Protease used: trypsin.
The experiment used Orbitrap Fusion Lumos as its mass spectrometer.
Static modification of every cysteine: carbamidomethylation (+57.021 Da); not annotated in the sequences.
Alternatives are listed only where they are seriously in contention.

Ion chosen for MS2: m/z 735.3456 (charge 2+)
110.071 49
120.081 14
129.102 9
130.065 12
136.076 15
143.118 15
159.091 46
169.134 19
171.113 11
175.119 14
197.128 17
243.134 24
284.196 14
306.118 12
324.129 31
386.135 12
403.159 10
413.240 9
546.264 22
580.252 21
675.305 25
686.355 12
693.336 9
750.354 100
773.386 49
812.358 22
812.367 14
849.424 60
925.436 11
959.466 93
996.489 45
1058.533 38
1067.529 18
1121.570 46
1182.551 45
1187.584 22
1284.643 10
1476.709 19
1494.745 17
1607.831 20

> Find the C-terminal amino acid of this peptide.
Arginine (R).

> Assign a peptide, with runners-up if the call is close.
WTDAFVGLSTCGR, very high

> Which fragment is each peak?
- 120.08: imm F
- 143.12: int(GL-CO)
- 159.09: imm W
- 171.11: int(GL)
- 175.12: y1
- 403.16: b3
- 580.25: y5
- 693.34: y6
- 750.35: y7
- 849.42: y8
- 959.47: b9-H2O
- 996.49: y9
- 1067.53: y10
- 1182.55: y11